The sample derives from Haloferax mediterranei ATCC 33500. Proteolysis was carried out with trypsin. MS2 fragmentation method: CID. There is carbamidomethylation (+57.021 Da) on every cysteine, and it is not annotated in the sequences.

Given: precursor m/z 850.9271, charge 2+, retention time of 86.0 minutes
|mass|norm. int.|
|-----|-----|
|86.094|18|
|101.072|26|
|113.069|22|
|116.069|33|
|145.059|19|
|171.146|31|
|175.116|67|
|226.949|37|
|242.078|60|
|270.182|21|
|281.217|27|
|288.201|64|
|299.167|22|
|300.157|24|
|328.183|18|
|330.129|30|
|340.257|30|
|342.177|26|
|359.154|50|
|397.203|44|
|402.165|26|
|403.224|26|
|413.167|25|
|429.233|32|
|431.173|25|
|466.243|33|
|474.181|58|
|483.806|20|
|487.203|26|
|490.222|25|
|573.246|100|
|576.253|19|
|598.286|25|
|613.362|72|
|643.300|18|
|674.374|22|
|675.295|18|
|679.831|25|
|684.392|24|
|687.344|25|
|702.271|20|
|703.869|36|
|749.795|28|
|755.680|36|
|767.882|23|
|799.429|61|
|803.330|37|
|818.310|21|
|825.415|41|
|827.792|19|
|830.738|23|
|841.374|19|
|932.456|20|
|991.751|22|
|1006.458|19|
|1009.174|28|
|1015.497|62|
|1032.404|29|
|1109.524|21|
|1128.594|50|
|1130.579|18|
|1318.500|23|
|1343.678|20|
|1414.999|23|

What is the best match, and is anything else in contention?
[Carbamyl]-TDVDVLSEDAPLDLR (confidence 0.90)

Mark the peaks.
175.12: y1+; 288.20: y2+; 403.22: y3+; 613.36: y5+; 684.39: y6+; 799.43: y7+; 1015.50: y9+; 1128.59: y10+; 145.06: b1+; 359.15: b3+; 474.18: b4+; 573.25: b5+; 242.08: b2-H2O+; 328.18: DVL internal; 330.13: DVD internal; 397.20: DAPL internal; 413.17: EDAP internal; 429.23: VLSE internal; 86.09: imm L/I